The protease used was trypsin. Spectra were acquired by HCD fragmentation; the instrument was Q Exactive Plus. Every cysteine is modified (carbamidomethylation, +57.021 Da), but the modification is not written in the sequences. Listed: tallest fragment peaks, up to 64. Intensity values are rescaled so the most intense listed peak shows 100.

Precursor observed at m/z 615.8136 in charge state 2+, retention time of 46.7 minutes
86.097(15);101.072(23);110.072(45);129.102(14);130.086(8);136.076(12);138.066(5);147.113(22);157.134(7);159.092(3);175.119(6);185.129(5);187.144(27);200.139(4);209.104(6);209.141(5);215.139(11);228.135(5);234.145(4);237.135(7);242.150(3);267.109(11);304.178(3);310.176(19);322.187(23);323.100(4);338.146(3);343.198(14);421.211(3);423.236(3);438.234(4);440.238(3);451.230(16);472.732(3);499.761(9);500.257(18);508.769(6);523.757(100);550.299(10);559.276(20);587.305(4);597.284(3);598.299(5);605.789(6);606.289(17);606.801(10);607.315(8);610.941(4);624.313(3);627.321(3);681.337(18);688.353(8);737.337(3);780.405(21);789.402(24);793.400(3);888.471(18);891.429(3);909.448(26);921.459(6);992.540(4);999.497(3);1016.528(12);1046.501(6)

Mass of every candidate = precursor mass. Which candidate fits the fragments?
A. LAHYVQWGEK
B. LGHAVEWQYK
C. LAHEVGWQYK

LAHEVGWQYK (C).

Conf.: high
Explained peaks: {"147.113": "y1", "310.176": "y2", "438.234": "y3", "624.313": "y4", "681.337": "y5", "780.405": "y6", "909.448": "y7", "1046.501": "y8", "523.757": "y8++", "559.276": "y9++", "185.129": "b2", "322.187": "b3", "451.230": "b4", "550.299": "b5", "607.315": "b6", "793.400": "b7", "921.459": "b8", "129.102": "y1-H2O", "130.086": "y1-NH3", "421.211": "y3-NH3", "891.429": "y7-H2O", "304.178": "b3-H2O", "157.134": "a2", "423.236": "a4", "209.104": "int(AH)", "267.109": "int(HE)", "338.146": "int(AHE)", "86.097": "immonium L/I", "101.072": "immonium Q", "110.072": "immonium H", "136.076": "immonium Y", "159.092": "immonium W"}
Probable co-eluting peptide: TLQVTTFQHR [z=2] - y1 175.119, b2 215.139, b3 343.198, y3 440.238, y4 587.305, y5 688.353, y6 789.402, y7 888.471, y8 1016.528